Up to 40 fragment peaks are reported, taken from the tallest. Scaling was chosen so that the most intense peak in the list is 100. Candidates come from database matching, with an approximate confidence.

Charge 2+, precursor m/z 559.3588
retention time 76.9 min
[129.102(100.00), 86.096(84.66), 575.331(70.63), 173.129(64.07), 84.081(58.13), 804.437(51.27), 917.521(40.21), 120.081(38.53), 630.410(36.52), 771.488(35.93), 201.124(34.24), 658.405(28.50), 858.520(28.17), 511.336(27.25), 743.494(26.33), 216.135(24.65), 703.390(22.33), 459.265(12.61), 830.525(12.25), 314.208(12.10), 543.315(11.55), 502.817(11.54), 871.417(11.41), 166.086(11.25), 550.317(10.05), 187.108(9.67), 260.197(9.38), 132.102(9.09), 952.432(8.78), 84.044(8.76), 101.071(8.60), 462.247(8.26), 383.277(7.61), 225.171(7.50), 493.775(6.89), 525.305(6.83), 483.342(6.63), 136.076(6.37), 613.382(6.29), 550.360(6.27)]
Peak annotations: 86.096 -> immonium L/I, 84.081 -> immonium K-NH3, 120.081 -> immonium F, 630.410 -> a5, 771.488 -> b6, 658.405 -> b5, 858.520 -> b7, 511.336 -> b4, 743.494 -> a6, 830.525 -> a7, 260.197 -> y2, 132.102 -> y1, 84.044 -> immonium Q-NH3, 101.071 -> immonium Q, 383.277 -> b3, 483.342 -> a4
Top candidate: RLIQFISKL (prob. 0.98)
Mods: none; Molecular formula: C53H92N14O12; Monoisotopic mass: 1116.7019 Da; Mass error: +1.0 ppm; Protein: Pecanex-like protein 4 (PCNX4, Q63HM2); Species: Homo sapiens; Neutral mass: 1116.703 Da; Residues whose order the peaks leave open: R1-I3

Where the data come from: Organism(s): Homo sapiens. The sample: run type: fraction series; strain: SK-N-MC expressing HLA-A*02:01; material: cells; health: Ewing sarcoma; treatment: interferon gamma; dose: 100 IU/mL; time: 24 h; extract: HLA class I peptides (bb7.2 immunoprecipitation); fraction: 3. The peptides were not produced by a protease digestion step. Fragmentation was carried out by HCD, with Orbitrap Fusion as the instrument.